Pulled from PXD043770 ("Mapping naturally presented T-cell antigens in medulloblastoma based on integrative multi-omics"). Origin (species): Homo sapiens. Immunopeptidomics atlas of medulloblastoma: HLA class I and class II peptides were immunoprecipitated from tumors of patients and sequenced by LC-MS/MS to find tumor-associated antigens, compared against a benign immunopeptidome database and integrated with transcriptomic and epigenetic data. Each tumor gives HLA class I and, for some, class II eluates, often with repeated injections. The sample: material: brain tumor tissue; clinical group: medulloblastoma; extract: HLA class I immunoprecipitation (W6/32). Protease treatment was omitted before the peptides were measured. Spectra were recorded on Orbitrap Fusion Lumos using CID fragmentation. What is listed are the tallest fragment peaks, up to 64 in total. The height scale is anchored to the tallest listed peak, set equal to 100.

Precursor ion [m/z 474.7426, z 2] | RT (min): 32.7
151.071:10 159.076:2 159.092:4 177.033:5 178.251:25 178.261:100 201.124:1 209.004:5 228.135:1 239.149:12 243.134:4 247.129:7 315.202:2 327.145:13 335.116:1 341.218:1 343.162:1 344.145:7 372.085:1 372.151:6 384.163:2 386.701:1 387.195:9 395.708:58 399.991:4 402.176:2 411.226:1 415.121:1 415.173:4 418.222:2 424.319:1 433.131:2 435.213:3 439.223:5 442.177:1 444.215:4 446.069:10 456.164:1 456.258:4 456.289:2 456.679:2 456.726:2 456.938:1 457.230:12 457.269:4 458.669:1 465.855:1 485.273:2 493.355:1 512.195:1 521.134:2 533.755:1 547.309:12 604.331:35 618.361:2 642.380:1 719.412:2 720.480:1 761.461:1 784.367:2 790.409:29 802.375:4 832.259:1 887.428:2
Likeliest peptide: ASWGGTIEK
Assignment confidence: 0.99
Formula: C42H65N11O14
Error: -0.6 ppm
Bond coverage: 5 of 8
Source protein: Neurobeachin-like protein 1 (NBEAL1, Q6ZS30)
Residues: 750-758
Organism: Homo sapiens
Measured neutral mass: 947.471 Da
Matched peaks:
159.076 → b2
159.092 → immonium W
327.145 → b3-H2O
384.163 → b4-H2O
386.701 → y7-H2O 2+
387.195 → y7-NH3 2+
395.708 → y7 2+
402.176 → b4
439.223 → y8 2+
547.309 → y5
604.331 → y6
784.367 → b8-H2O
790.409 → y7
802.375 → b8